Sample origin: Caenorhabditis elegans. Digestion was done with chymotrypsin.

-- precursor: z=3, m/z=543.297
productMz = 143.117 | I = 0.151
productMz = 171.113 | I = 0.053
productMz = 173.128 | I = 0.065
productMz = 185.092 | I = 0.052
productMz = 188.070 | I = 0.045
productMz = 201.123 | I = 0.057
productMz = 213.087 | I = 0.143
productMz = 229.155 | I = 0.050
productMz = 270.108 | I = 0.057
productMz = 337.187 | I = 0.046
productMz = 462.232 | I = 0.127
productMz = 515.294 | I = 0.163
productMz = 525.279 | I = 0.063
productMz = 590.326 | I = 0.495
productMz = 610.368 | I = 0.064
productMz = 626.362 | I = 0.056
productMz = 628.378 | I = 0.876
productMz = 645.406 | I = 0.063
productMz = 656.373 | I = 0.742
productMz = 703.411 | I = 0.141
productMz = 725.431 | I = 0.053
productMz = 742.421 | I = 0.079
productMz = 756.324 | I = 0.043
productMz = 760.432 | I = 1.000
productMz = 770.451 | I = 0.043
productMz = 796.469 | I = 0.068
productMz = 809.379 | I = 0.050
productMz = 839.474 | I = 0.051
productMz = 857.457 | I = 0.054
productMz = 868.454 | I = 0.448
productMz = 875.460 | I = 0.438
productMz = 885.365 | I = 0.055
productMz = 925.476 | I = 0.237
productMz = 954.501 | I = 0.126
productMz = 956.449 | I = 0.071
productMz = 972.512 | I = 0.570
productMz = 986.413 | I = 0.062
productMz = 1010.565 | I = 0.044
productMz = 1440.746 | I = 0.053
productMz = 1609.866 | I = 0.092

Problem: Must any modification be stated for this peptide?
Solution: Modifications to report: none.

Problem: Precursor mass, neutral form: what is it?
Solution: Take the m/z, subtract 1.00728, multiply what remains by 3, and you get 1626.869 Da.

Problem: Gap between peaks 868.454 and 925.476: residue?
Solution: Measured gap 57.022 versus residue mass 57.021: a match to glycine (G).

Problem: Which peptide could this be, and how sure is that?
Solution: GIRESLPDGIKRATD
Posterior probability: 0.99

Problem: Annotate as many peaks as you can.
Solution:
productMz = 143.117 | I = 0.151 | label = a2
productMz = 171.113 | I = 0.053 | label = b2
productMz = 173.128 | I = 0.065 | label = int SL-28
productMz = 185.092 | I = 0.052 | label = int PD-28
productMz = 188.070 | I = 0.045 | label = ?
productMz = 201.123 | I = 0.057 | label = int SL
productMz = 213.087 | I = 0.143 | label = int PD
productMz = 229.155 | I = 0.050 | label = ?
productMz = 270.108 | I = 0.057 | label = int PDG
productMz = 337.187 | I = 0.046 | label = ?
productMz = 462.232 | I = 0.127 | label = y4
productMz = 515.294 | I = 0.163 | label = ?
productMz = 525.279 | I = 0.063 | label = b5-18
productMz = 590.326 | I = 0.495 | label = y5
productMz = 610.368 | I = 0.064 | label = ?
productMz = 626.362 | I = 0.056 | label = ?
productMz = 628.378 | I = 0.876 | label = a6
productMz = 645.406 | I = 0.063 | label = ?
productMz = 656.373 | I = 0.742 | label = b6
productMz = 703.411 | I = 0.141 | label = y6
productMz = 725.431 | I = 0.053 | label = ?
productMz = 742.421 | I = 0.079 | label = y7-18
productMz = 756.324 | I = 0.043 | label = ?
productMz = 760.432 | I = 1.000 | label = y7
productMz = 770.451 | I = 0.043 | label = ?
productMz = 796.469 | I = 0.068 | label = ?
productMz = 809.379 | I = 0.050 | label = ?
productMz = 839.474 | I = 0.051 | label = ?
productMz = 857.457 | I = 0.054 | label = ?
productMz = 868.454 | I = 0.448 | label = b8
productMz = 875.460 | I = 0.438 | label = y8
productMz = 885.365 | I = 0.055 | label = ?
productMz = 925.476 | I = 0.237 | label = b9
productMz = 954.501 | I = 0.126 | label = y9-18
productMz = 956.449 | I = 0.071 | label = ?
productMz = 972.512 | I = 0.570 | label = y9
productMz = 986.413 | I = 0.062 | label = ?
productMz = 1010.565 | I = 0.044 | label = ?
productMz = 1440.746 | I = 0.053 | label = y13-17
productMz = 1609.866 | I = 0.092 | label = ?